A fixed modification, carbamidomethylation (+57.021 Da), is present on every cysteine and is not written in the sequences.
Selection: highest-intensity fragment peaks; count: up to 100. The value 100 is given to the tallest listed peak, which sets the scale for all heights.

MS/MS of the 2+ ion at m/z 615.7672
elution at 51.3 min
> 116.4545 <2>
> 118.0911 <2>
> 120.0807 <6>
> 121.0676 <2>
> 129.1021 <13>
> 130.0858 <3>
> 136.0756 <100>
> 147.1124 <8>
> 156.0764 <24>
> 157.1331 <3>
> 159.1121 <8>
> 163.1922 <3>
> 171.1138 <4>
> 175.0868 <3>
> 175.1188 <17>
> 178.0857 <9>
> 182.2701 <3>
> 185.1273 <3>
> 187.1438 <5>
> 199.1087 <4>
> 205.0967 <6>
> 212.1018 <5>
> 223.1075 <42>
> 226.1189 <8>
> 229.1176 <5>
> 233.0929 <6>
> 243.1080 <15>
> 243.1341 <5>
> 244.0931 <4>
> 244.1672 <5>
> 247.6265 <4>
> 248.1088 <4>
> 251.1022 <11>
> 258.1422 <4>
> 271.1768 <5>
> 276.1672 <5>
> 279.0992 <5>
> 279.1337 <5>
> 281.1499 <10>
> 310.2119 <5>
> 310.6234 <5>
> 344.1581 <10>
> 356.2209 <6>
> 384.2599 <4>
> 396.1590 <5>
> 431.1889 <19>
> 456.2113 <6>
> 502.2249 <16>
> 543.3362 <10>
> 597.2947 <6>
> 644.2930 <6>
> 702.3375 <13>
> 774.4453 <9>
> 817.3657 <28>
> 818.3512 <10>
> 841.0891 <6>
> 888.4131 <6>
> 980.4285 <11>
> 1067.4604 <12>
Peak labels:
m/z 136.0756: imm(Y)
m/z 223.1075: a2
m/z 817.3657: y8
m/z 156.0764: y1
m/z 431.1889: y4
m/z 502.2249: y5
m/z 243.1080: y2
m/z 702.3375: y7
m/z 1067.4604: y10
m/z 980.4285: y9
m/z 251.1022: b2
m/z 344.1581: y3
m/z 597.2947: y6-H2O
m/z 233.0929: b2-H2O
m/z 279.0992: int(YN[+0.9840])
m/z 185.1273: int(LA)
m/z 157.1331: int(LA-CO)
Best hit: YSYN[+0.9840]SLASTSH
Assignment confidence: confident, 99%
Competing matches: nothing close
Modified residues: deamidation on N4
Elemental formula: C53H75N13O21
Error: -0.2 ppm
Intensity explained: 57%
Backbone bonds with an ion: 9 of 10
Precursor neutral mass: 1229.520 Da

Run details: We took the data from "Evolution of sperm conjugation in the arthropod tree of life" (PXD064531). Conditions of this sample: organism: Cuerna striata; material: spermatostyles (pooled from several males); extract: SDS-PAGE gel slice, in-gel tryptic digest; fraction: gel slice 3. The protease here was trypsin. The data come from Orbitrap Fusion Lumos.